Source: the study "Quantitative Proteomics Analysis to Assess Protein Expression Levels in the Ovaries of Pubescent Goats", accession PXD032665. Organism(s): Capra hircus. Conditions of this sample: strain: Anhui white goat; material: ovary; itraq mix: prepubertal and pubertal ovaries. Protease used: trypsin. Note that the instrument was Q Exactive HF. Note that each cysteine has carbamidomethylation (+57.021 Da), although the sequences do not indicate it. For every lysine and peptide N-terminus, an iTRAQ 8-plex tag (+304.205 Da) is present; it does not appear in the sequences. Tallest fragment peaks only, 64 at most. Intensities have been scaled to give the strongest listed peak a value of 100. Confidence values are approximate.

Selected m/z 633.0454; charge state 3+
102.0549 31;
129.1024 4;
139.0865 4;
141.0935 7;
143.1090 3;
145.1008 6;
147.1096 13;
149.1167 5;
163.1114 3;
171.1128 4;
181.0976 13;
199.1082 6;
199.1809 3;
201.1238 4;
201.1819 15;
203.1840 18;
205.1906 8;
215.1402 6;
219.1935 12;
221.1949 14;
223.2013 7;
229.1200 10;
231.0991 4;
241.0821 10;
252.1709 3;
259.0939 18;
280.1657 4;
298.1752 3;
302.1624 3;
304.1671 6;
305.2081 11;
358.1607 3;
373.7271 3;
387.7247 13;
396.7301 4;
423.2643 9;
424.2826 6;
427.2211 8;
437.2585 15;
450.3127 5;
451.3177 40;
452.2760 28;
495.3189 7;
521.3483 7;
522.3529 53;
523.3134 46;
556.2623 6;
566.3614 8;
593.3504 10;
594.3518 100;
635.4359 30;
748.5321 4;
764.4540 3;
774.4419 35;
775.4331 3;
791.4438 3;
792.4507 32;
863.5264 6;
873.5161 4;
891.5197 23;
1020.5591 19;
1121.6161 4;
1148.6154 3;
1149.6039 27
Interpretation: FAAPTVEEILAK - 0.99
Precursor mass error: -2.0 ppm | Matched intensity: 66% | Bond coverage: 10 of 11 | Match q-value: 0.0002 | Neutral mass: 1896.114 Da | Residues the ladder does not order: P4-T5
Identified fragments: 451.3177 is y1, 522.3529 is y2, 635.4359 is y3, 452.2760 is b1, 523.3134 is b2, 594.3518 is b3, 792.4507 is b5, 891.5197 is b6, 1020.5591 is b7, 1149.6039 is b8, 774.4419 is b5-H2O, 873.5161 is b6-H2O, 424.2826 is a1, 495.3189 is a2, 566.3614 is a3, 764.4540 is a5, 863.5264 is a6, 171.1128 is internal PT-CO, 181.0976 is internal PT-H2O, 199.1082 is internal PT, 201.1238 is internal TV, 280.1657 is internal PTV-H2O, 298.1752 is internal PTV, 358.1607 is internal VEE, 556.2623 is internal PTVEE, 102.0549 is immonium E